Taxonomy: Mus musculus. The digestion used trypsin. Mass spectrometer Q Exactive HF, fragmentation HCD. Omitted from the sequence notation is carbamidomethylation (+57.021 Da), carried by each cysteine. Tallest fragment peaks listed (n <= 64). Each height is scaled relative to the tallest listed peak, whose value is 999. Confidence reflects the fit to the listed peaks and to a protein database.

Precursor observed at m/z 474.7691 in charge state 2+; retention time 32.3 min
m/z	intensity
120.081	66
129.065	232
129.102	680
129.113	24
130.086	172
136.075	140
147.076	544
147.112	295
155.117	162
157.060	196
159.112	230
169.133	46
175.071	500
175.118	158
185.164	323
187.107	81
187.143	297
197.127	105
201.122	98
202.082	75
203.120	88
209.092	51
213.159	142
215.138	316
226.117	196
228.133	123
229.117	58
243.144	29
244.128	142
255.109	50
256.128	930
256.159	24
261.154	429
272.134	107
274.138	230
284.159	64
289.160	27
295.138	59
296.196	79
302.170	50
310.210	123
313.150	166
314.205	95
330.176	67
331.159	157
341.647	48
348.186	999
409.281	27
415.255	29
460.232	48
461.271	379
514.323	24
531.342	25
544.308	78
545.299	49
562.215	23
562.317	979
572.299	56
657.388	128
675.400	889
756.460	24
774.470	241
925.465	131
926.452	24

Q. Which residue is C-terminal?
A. Lysine (K).

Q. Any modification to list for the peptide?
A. None to report.

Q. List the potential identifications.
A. SSVLTISNK, firm

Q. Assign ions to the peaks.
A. 129.102 y1-H2O | 130.086 y1-NH3 | 147.076 a2 | 147.112 y1 | 157.060 b2-H2O | 159.112 SV-CO internal | 175.071 b2 | 185.164 VL-CO internal | 187.107 SV internal | 187.143 LT-CO internal | 197.127 LT-H2O internal | 201.122 IS internal | 202.082 SN internal | 213.159 VL internal | 215.138 LT internal | 243.144 y2-H2O | 244.128 y2-NH3 | 256.128 b3-H2O | 261.154 y2 | 274.138 b3 | 284.159 TIS-H2O internal | 296.196 VLT-H2O internal | 302.170 TIS internal | 314.205 VLT internal | 330.176 y3-H2O | 331.159 y3-NH3 | 348.186 y3 | 415.255 LTIS internal | 461.271 y4 | 544.308 y5-H2O | 562.317 y5 | 657.388 y6-H2O | 675.400 y6 | 756.460 y7-H2O | 774.470 y7

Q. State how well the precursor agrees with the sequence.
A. That is an error of -5.4 ppm, since the calculated m/z is 474.7717.